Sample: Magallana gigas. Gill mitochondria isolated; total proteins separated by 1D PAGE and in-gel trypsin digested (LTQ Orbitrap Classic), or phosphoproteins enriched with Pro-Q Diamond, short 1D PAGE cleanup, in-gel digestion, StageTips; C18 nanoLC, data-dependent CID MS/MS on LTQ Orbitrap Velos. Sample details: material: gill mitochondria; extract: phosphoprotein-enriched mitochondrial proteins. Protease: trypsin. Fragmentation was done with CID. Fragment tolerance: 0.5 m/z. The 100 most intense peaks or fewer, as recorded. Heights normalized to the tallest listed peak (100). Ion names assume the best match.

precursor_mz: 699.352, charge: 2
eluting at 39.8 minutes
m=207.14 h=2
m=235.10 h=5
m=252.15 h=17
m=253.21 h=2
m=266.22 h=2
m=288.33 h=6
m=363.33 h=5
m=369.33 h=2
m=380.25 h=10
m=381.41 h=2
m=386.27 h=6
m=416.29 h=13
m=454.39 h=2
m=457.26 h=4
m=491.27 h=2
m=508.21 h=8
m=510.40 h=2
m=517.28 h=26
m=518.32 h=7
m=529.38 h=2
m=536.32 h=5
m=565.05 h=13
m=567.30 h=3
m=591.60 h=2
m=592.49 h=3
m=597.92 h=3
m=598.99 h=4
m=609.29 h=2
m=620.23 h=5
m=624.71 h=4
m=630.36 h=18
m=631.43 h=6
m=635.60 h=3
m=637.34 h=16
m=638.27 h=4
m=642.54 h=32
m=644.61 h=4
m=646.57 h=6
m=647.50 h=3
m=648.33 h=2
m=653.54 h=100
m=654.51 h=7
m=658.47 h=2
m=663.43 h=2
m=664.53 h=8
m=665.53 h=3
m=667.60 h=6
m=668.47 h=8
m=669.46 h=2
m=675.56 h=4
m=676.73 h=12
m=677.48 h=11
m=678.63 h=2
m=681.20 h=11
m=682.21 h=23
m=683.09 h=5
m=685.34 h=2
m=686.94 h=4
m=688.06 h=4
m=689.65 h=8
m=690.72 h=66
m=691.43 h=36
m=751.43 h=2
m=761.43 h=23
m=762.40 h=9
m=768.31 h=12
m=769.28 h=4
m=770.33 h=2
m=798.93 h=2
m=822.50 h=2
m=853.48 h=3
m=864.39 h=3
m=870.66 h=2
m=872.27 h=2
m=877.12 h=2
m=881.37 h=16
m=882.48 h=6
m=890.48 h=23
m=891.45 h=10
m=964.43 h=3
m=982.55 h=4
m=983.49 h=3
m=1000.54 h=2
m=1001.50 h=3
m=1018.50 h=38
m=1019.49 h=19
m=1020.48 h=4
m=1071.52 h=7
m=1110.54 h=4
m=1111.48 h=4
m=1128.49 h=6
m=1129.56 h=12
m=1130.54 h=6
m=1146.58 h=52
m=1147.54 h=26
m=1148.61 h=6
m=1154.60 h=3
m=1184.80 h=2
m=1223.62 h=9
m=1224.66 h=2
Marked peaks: b2 (252.15); y2 (288.33); b3 (380.25); b3 iso1 (381.41); y3 (416.29); b4-NH3 (491.27); b4 (508.21); y4 (517.28); y4 iso1 (518.32); a5 (609.29); b5-NH3 (620.23); y5 (630.36); y5 iso1 (631.43); b5 (637.34); b5 iso1 (638.27); y10++ (642.54); precursor-H2O++ (690.72); y6 (761.43); y6 iso1 (762.40); b6 (768.31); b6 iso1 (769.28); b7-NH3 (864.39); b7 (881.37); b7 iso1 (882.48); y7 (890.48); y7 iso1 (891.45); b8-H2O (964.43); b8 (982.55); b8 iso1 (983.49); y8-H2O (1000.54); y8-NH3 (1001.50); y8 (1018.50); y8 iso1 (1019.49); b9 (1110.54); y9-H2O (1128.49); y9-NH3 (1129.56); y9-NH3 iso1 (1130.54); y9 (1146.58); y9 iso1 (1147.54); b10 (1223.62); b10 iso1 (1224.66)
Possible peptides:
1. [Carbamidomethyl]-GHQQEMLTQIR (more likely than not, 80%)